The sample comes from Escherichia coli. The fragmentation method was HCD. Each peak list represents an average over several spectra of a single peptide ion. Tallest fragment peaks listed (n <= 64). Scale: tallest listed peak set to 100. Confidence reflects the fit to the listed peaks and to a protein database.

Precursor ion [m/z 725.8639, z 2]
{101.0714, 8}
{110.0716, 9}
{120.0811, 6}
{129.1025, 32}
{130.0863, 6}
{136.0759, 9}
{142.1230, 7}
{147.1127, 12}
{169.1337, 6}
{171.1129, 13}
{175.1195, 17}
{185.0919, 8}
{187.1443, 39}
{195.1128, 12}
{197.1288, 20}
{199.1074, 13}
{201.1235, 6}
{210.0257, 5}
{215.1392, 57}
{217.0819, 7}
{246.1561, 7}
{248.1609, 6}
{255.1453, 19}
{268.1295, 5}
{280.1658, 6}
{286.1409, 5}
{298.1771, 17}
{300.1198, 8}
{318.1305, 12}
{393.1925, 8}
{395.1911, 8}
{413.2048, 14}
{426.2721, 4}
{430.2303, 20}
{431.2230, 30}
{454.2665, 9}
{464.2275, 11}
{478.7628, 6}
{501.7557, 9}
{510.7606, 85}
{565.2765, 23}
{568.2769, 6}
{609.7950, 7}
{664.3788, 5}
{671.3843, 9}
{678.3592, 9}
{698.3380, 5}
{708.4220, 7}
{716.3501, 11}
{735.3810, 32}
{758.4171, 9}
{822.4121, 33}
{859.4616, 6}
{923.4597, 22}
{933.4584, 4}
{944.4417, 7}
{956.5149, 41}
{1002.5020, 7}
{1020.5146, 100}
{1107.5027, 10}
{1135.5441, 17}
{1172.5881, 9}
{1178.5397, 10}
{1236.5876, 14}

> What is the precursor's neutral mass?
Computed: 1449.713 Da. Method: (m/z − 1.00728) × 2.

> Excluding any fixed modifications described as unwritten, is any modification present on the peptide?
Yes. Present: oxidation on M12.

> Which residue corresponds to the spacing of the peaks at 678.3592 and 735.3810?
Spacing 57.0218 -> glycine (G), residue mass 57.0215.

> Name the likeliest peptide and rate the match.
LTTDPTSGLTAM(+15.99)AR (prob. 99%)

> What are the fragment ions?
171.11 [int GL] | 175.12 [y(1)] | 187.14 [a(2)] | 197.13 [b(2)-H2O] | 199.11 [int PT] | 215.14 [b(2)] | 217.08 [int TD] | 246.16 [y(2)] | 268.13 [int PTS-H2O] | 286.14 [int PTS] | 298.18 [b(3)-H2O] | 300.12 [int TTD-H2O] | 318.13 [int TTD] | 393.19 [y(3)] | 413.20 [b(4)-H2O] | 464.23 [y(4)] | 478.76 [y(10)-CH4SO++] | 501.76 [y(10)-H2O++] | 510.76 [y(10)++] | 565.28 [y(5)] | 568.28 [y(11)++] | 609.80 [y(12)-H2O++] | 671.38 [y(7)-CH4SO] | 678.36 [y(6)] | 698.34 [b(7)-H2O] | 716.35 [b(7)] | 735.38 [y(7)] | 758.42 [y(8)-CH4SO] | 822.41 [y(8)] | 859.46 [y(9)-CH4SO] | 923.46 [y(9)] | 956.51 [y(10)-CH4SO] | 1002.50 [y(10)-H2O] | 1020.51 [y(10)] | 1135.54 [y(11)] | 1172.59 [y(12)-CH4SO] | 1236.59 [y(12)]

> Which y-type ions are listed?
y1, y2, y3, y4, y5, y6, y7, y8, y9, y10, y11 and y12.

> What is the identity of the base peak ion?
Ion: y(10). m/z: 1020.5146. Corresponds to the last 10 residues (PTSGLTAMAR), charge 1+.